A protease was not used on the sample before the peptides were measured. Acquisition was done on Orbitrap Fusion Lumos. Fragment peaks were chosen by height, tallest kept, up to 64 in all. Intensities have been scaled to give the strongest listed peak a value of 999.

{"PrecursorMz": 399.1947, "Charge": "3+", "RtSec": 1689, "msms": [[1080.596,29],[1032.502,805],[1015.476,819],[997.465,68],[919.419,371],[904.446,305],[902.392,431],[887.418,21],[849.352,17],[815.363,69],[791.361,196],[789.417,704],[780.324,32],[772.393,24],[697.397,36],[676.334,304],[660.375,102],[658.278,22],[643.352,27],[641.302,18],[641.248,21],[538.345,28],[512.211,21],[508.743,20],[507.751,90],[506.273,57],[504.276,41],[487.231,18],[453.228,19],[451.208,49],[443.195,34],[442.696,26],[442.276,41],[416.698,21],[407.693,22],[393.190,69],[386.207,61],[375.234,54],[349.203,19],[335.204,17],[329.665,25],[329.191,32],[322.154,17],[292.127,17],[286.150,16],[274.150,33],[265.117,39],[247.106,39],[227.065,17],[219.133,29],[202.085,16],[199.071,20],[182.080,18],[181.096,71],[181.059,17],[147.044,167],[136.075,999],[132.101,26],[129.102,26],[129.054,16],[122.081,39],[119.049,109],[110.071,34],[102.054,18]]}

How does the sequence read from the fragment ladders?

Given a precursor m/z of 399.1947 and a charge of 3+, the neutral mass equals 1194.562 Da.

y ladder, starting at 19.018 for water plus a proton, read from the C-terminus:
y1 132.101: +113.083 = L/I
y2 219.133: +87.032 = S
y3 375.234: +156.101 = R
y4 504.276: +129.042 = E
y5 660.375: +156.099 = R
y6 789.417: +129.042 = E
y7 904.446: +115.029 = D
y8 1032.502: +128.056 = Q
Subtract the last y ion from the whole peptide (MH+): 163.07 = Y

It matches YQDERERSL, which is 1194.563 Da by calculation. Caveat: nothing in these steps tells L from I.

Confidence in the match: 0.99
Annotated peaks: [(132.101, "y1"), (219.133, "y2"), (375.234, "y3"), (504.276, "y4"), (660.375, "y5"), (789.417, "y6"), (904.446, "y7"), (1032.502, "y8"), (292.127, "b2"), (643.352, "y5-NH3"), (772.393, "y6-NH3"), (386.207, "y6-H2O++"), (887.418, "y7-NH3"), (1015.476, "y8-NH3"), (507.751, "y8-H2O++"), (393.190, "p-H2O+++"), (286.150, "int. ER"), (102.054, "imm E"), (136.075, "imm Y")]